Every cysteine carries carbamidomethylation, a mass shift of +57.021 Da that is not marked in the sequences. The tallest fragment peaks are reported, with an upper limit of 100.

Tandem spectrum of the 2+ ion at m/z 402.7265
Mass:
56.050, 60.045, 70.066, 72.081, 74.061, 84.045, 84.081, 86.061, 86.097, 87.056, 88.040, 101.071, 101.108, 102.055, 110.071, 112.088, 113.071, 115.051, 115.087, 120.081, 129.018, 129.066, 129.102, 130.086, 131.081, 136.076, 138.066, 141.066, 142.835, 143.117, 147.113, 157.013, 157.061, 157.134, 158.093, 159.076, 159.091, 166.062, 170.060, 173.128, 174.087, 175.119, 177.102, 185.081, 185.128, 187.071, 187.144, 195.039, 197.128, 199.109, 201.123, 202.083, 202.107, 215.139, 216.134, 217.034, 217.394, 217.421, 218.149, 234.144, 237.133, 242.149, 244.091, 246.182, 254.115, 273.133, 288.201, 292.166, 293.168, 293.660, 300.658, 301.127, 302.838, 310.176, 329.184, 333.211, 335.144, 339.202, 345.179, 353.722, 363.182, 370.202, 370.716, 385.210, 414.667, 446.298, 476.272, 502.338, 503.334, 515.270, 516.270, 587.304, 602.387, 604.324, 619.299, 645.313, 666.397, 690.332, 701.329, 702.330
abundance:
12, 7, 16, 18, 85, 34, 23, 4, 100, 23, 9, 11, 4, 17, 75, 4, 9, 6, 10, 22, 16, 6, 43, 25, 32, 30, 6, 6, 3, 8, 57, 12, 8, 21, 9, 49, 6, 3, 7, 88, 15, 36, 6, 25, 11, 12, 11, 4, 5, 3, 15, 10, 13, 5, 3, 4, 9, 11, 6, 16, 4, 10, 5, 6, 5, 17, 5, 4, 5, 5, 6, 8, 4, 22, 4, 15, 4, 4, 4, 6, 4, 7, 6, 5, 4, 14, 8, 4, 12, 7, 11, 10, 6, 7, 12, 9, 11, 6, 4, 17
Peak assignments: y1 +K (147.11); y2 +S (234.14); y3 +E (363.18); y4 +L (476.27); y5 +Q (604.32); b2 +SL (201.12); b3 +Q (329.18); y1-H2O (129.10); y1-NH3 (130.09); y2-H2O (216.13); y3-H2O (345.18); y5-NH3 (587.30); y5-H2O++ (293.66); a1 (60.05); a2 (173.13); E-H2O immonium (84.05); K-NH3 immonium (84.08); L/I immonium (86.10); Q immonium (101.07); K immonium (101.11); E immonium (102.06)
Rank 1: SLQLESK
Estimated confidence: secure
Theoretical neutral mass: 803.4389 Da; Matched intensity: 33%; Backbone bonds with an ion: 5 of 6; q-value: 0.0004; Precursor neutral mass: 803.438 Da

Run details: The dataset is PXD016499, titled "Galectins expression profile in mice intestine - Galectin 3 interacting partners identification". The sample was obtained from Mus musculus. Enzymatic digestion was performed using trypsin. Fragmentation method: HCD.